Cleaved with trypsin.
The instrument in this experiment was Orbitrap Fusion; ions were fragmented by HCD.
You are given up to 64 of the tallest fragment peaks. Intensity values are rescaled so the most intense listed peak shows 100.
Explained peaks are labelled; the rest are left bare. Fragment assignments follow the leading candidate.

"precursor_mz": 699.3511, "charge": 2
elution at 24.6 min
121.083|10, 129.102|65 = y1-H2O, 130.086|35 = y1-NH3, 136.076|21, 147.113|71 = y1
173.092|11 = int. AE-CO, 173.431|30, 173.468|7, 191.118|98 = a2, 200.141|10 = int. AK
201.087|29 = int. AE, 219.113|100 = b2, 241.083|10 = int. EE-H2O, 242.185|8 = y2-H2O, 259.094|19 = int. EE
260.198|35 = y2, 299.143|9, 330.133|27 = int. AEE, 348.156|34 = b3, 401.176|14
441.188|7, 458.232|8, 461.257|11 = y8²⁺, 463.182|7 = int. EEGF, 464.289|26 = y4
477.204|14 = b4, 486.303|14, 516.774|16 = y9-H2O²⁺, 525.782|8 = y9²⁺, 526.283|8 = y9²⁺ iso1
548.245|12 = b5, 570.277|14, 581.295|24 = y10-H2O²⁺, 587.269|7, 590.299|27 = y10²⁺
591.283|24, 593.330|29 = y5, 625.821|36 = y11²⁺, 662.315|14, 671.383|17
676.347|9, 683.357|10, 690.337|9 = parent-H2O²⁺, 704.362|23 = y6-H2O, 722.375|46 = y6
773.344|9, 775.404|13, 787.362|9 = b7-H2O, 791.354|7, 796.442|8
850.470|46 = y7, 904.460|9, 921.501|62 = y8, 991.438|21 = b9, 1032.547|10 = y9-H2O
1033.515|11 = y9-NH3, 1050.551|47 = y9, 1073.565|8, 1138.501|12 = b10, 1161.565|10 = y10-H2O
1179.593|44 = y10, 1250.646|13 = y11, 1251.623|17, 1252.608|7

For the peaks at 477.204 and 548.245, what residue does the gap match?
The observed gap, 71.041, agrees with the residue mass of alanine (A), 71.037.

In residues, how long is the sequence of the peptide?
A total of 12 residues.

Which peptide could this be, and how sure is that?
FAEEAKEEGFLK
Est. probability: 99%
Other candidates: none

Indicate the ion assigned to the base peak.
m/z 219.113 is assigned as b2, that is, the first 2 residues (FA), charge 1+.

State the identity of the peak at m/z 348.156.
That's b3 at m/z 348.156, in other words the first 3 residues (FAE), charge 1+.

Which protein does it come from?
Rubredoxin (rbr, D5RD91), residues 101 to 112.